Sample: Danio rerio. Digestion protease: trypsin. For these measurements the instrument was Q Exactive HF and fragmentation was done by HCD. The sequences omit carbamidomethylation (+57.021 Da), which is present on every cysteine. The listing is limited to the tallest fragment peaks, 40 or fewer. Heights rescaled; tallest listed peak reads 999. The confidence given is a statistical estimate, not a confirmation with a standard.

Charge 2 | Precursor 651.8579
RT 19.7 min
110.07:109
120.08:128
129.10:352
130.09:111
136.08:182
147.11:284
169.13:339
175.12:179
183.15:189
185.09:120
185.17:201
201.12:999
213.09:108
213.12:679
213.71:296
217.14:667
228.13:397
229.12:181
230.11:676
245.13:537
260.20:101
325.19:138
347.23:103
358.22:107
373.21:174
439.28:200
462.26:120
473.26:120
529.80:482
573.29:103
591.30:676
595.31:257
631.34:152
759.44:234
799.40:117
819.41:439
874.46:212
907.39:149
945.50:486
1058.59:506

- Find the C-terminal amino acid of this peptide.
  Lysine, K.

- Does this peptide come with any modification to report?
  No, nothing to report.

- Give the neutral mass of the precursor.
  By the relation M = (m/z − 1.00728) × 2, M is 1301.701 Da.

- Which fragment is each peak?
  y(1) = 147.11, y(2) = 260.20, y(5) = 631.34, y(6) = 759.44, y(7) = 874.46, y(8) = 945.50, y(8)^2+ = 473.26, y(9) = 1058.59, y(9)^2+ = 529.80, y(10)^2+ = 595.31, b(2) = 245.13, b(3) = 358.22, y(1)-18 = 129.10, y(1)-17 = 130.09, a(2) = 217.14

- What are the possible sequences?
  IMLADKDQQLK
Confidence in the match: 0.99
Competing matches: n/a

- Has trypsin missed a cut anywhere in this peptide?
  Count: 1. Location: after K6.